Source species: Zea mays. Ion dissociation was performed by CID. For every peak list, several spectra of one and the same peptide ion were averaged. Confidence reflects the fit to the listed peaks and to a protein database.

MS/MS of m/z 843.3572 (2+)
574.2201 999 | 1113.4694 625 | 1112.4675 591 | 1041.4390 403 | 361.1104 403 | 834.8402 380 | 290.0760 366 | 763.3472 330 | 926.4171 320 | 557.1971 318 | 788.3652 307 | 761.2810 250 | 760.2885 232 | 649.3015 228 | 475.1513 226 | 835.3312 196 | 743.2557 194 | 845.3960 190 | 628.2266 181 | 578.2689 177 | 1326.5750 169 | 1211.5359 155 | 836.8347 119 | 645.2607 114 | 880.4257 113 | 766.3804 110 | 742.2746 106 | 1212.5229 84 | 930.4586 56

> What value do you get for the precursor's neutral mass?
1684.700 Da, found by subtracting 1.00728 from the m/z and multiplying the difference by 2.

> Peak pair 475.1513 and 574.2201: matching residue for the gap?
They sit 99.0688 apart, and that matches valine (V) (residue mass 99.0684).

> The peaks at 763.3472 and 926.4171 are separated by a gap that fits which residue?
The spacing comes out at 163.0699. That corresponds to tyrosine (Y), residue mass 163.0633.

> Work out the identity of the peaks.
y5 578.2689, y6 +A 649.3015, y7 +N 763.3472, y8 +Y 926.4171, y9 +D 1041.4390, y10 +A 1112.4675, y11 +V 1211.5359, b2 +C[Carbamidomethyl]E 290.0760, b3 +A 361.1104, b4 +N 475.1513, b5 +V 574.2201, b6 +A 645.2607, b7 +D 760.2885, b5-NH3 557.1971, b6-NH3 628.2266, b7-H2O 742.2746, b7-NH3 743.2557, p-NH3(2+) 834.8402, p-NH3(2+)+i 835.3312, y10+i 1113.4694, y11+i 1212.5229

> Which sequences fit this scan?
C[Carbamidomethyl]EANVADYNAQSDTK 0.99

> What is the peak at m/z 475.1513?
The m/z 475.1513 peak is b4, meaning the first 4 residues (CEAN), charge 1+.